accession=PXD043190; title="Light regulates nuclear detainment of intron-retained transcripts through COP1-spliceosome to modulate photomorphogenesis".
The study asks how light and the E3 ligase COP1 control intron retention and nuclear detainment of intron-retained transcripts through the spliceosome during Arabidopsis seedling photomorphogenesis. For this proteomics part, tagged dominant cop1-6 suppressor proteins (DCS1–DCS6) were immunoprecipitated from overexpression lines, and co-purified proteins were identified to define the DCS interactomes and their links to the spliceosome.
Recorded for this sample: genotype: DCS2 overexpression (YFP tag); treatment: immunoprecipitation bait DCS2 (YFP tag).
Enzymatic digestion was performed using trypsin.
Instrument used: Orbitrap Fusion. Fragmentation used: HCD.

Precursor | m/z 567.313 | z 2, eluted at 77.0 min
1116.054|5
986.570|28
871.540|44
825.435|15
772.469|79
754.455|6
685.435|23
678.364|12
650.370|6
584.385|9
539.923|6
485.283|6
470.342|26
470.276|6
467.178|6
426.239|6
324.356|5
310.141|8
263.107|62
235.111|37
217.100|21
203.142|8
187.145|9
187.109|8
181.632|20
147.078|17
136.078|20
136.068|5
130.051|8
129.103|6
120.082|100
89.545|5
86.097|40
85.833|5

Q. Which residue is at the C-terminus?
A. The residue is lysine (K).

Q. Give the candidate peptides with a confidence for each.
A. FDVSTNPLLK
ID confidence: very strong, 99%
Competing matches: none

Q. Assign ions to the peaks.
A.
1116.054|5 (unassigned)
986.570|28 (y9)
871.540|44 (y8)
825.435|15 (unassigned)
772.469|79 (y7)
754.455|6 (y7-H2O)
685.435|23 (y6)
678.364|12 (unassigned)
650.370|6 (unassigned)
584.385|9 (y5)
539.923|6 (unassigned)
485.283|6 (unassigned)
470.342|26 (y4)
470.276|6 (unassigned)
467.178|6 (unassigned)
426.239|6 (TNPL internal)
324.356|5 (unassigned)
310.141|8 (unassigned)
263.107|62 (b2)
235.111|37 (a2)
217.100|21 (unassigned)
203.142|8 (unassigned)
187.145|9 (unassigned)
187.109|8 (VS internal)
181.632|20 (unassigned)
147.078|17 (unassigned)
136.078|20 (unassigned)
136.068|5 (unassigned)
130.051|8 (unassigned)
129.103|6 (y1-H2O)
120.082|100 (imm F)
89.545|5 (unassigned)
86.097|40 (imm L/I)
85.833|5 (unassigned)

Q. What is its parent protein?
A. Cytosolic sulfotransferase 17 (SOT17, Q9FZ80), residues 108 to 117 (shared; other genes: 1).

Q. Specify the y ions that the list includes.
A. y4, y5, y6, y7, y8 and y9.